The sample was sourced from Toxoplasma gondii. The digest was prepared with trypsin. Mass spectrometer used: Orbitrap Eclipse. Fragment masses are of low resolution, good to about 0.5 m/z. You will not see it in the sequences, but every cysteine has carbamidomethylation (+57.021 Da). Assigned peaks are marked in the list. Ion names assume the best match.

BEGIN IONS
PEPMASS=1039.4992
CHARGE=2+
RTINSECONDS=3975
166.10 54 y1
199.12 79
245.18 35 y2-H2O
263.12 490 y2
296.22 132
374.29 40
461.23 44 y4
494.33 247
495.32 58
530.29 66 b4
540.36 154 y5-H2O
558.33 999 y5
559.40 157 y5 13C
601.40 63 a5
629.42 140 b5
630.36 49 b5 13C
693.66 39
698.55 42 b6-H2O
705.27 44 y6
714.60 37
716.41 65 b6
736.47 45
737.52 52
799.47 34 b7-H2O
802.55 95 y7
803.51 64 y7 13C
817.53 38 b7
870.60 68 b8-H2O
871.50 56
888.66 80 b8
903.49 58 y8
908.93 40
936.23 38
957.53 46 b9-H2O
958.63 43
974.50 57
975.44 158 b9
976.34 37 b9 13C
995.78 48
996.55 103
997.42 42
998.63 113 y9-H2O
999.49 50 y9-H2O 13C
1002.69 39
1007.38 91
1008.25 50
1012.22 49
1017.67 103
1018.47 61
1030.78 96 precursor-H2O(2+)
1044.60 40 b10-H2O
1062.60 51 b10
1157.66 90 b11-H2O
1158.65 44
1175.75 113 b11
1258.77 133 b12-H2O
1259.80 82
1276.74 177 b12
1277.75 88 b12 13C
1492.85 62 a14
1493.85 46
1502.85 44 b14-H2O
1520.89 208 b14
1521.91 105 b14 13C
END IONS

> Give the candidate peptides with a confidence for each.
YQTHVSTASSLTPFPPTPM(ox)
Match probability: 99%